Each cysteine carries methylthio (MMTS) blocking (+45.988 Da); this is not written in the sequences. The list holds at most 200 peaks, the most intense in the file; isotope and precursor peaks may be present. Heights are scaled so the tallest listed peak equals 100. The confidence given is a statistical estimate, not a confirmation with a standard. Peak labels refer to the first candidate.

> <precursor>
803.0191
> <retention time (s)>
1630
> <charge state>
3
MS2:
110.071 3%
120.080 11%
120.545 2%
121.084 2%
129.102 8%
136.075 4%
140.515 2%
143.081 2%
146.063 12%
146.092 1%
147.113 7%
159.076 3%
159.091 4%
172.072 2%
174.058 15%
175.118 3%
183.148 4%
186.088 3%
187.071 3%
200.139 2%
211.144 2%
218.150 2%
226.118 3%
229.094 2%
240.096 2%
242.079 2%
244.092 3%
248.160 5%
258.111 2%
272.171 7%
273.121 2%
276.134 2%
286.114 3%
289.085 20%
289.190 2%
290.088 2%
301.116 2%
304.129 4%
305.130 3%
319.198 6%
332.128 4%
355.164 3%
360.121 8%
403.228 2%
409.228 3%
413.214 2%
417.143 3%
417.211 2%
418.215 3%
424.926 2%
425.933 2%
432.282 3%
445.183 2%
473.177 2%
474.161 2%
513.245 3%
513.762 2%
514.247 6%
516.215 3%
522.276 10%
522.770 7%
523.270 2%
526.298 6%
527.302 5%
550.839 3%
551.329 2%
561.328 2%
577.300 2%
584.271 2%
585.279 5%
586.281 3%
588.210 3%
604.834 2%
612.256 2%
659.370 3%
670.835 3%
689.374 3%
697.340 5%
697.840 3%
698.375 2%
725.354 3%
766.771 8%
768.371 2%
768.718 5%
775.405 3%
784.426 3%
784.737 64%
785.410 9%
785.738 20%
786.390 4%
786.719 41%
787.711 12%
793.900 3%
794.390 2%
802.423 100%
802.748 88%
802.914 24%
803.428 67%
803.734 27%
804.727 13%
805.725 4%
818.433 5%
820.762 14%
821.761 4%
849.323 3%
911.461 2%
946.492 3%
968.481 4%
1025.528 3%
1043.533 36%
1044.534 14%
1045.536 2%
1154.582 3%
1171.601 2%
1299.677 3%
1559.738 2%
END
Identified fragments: {"147.113": "y1", "248.160": "y2", "319.198": "y3", "432.282": "y4", "561.328": "y5", "689.374": "y6", "818.433": "y7", "946.492": "y8", "1043.533": "y9", "522.276": "y9(2+)", "1171.601": "y10", "1299.677": "y11", "174.058": "b1", "289.085": "b2", "360.121": "b3", "417.143": "b4", "474.161": "b5", "588.210": "b6", "849.323": "b8", "129.102": "y1-H2O", "1025.528": "y9-H2O", "513.762": "y9-NH3(2+)", "1154.582": "y10-NH3", "577.300": "y10-H2O(2+)", "146.063": "a1", "332.128": "a3", "186.088": "int. AGG", "229.094": "int. GGN", "244.092": "int. DAG", "273.121": "int. SGQ", "286.114": "int. GNN", "301.116": "int. DAGG", "355.164": "int. PQE", "120.080": "imm(F)", "121.084": "imm(F) 13C", "290.088": "b2 13C", "1044.534": "y9 13C", "1045.536": "y9 13C2"}
Proposed sequence: [+42.0106]-MDAGGNNFDSGQQPQEQELATK (confident)
Modified residues: acetylation on the N-terminus
Theoretical neutral mass: 2406.0394 Da
Error: -1.6 ppm
Cleavages seen: 18 of 21
Order not fixed by the main ion series: N7-F8, D9-G11

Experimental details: The protein sample was treated with trypsin for digestion. Instrument: Orbitrap Exploris 480; fragmentation: HCD.